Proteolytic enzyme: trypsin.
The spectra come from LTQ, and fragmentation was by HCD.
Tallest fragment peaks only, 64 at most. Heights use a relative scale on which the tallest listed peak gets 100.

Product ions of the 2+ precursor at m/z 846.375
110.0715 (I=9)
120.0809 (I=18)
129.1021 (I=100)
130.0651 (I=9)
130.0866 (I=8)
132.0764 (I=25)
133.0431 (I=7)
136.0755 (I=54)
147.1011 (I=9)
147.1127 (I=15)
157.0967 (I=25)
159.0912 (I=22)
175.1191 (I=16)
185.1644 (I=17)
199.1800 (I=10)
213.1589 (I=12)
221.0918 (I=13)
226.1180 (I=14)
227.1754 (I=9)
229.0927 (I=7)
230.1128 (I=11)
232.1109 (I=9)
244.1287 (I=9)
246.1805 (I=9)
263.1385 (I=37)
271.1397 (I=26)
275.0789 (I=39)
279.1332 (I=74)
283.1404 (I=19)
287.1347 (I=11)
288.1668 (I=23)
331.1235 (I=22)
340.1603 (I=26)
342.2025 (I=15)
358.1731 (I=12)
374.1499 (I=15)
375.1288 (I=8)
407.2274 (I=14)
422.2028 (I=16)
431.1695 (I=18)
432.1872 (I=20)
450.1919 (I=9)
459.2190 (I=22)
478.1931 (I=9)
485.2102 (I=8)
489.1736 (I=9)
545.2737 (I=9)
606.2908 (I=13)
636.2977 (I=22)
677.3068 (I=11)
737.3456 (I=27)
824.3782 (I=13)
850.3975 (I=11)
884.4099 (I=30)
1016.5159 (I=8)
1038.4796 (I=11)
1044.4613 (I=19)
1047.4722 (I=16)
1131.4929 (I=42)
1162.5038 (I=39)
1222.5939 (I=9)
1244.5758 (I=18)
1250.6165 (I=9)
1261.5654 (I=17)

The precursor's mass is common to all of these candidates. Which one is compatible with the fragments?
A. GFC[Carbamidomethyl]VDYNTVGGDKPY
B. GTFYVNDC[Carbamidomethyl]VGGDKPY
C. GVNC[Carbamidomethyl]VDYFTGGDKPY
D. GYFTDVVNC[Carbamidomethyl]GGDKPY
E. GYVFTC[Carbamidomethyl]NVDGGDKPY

GVNC[Carbamidomethyl]VDYFTGGDKPY, choice C.

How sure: near certain, 99%
Marked peaks:
a2: 129.1021
y2: 279.1332
imm(Y): 136.0755
y10: 1162.5038
y8: 884.4099
y7: 737.3456
b3: 271.1397
b2: 157.0967
TGGD internal: 331.1235
y6: 636.2977
imm(F): 120.0809
b4: 431.1695
y11: 1261.5654
y9: 1047.4722
VNC[Carbamidomethyl] internal: 374.1499
y3: 407.2274
GGDK internal: 358.1731
NC[Carbamidomethyl]VD internal: 489.1736
imm(C(cam)): 133.0431